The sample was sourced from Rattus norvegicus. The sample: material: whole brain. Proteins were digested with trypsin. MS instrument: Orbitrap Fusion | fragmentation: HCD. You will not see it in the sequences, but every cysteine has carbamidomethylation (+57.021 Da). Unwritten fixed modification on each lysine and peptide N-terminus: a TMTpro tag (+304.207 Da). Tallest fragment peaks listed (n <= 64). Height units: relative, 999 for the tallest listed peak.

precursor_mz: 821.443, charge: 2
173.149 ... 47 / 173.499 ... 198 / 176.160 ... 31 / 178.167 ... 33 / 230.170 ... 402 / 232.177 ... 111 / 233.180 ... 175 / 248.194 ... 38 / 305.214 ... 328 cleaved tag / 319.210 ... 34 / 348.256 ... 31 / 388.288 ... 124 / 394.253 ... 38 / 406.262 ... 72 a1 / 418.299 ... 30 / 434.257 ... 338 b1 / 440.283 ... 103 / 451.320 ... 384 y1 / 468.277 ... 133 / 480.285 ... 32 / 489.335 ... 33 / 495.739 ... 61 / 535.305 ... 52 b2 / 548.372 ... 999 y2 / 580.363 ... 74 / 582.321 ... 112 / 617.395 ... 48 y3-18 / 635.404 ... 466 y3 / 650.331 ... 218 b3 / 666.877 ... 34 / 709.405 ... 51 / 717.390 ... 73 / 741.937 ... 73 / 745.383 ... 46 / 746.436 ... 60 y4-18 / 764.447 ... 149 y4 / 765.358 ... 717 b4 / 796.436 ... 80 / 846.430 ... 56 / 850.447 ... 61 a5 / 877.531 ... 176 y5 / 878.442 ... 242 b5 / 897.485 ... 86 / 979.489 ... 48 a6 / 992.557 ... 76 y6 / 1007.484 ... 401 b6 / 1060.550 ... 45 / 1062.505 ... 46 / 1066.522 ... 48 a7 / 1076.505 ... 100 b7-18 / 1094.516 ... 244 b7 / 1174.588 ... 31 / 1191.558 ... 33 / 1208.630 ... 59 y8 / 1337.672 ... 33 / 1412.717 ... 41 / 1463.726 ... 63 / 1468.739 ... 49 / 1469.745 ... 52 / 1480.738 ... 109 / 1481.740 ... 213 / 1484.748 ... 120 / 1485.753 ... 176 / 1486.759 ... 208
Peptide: ETDDIESPK [secure]
Modified residues: only the fixed ones
Molecular formula: C58[13C]14H118N12[15N]4O26
Calculated monoisotopic mass: 1640.8754 Da
Backbone bonds with an ion: 8 of 8
Order taken from the database: none